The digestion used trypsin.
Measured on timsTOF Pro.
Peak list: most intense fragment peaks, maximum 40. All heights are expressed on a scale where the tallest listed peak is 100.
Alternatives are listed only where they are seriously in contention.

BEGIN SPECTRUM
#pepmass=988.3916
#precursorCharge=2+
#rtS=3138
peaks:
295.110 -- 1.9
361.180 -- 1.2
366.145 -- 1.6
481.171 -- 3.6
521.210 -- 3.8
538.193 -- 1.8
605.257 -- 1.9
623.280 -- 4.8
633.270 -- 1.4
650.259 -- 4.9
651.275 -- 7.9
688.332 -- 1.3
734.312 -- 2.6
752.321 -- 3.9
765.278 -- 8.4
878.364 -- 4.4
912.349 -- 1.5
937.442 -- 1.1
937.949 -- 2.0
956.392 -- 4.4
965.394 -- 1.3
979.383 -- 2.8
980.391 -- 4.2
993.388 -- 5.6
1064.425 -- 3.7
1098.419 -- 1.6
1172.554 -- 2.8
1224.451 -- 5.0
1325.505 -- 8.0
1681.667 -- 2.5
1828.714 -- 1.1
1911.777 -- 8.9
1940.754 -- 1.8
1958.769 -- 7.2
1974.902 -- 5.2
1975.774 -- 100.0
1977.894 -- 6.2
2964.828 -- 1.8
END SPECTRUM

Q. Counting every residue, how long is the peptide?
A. A total of 17 residues.

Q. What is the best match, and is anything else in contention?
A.
  FM[Oxidation]ADGLTC[Carbamidomethyl]ADIDEC[Carbamidomethyl]EGR (very strong)

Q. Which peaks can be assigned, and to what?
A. 295.11 is b2, 361.18 is y3, 366.15 is b3, 481.17 is b4, 521.21 is y4, 538.19 is b5, 623.28 is a6, 633.27 is b6-H2O, 650.26 is y5, 651.28 is b6, 734.31 is b7-H2O, 752.32 is b7, 765.28 is y6, 878.36 is y7, 912.35 is b8, 956.39 is prec-CH4SO^2+, 979.38 is prec-H2O^2+, 993.39 is y8, 1064.43 is y9, 1098.42 is b10, 1224.45 is y10, 1325.51 is y11, 1681.67 is y15, 1828.71 is y16, 1975.77 is prec

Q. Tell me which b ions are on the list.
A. b2, b3, b4, b5, b6, b7, b8 and b10.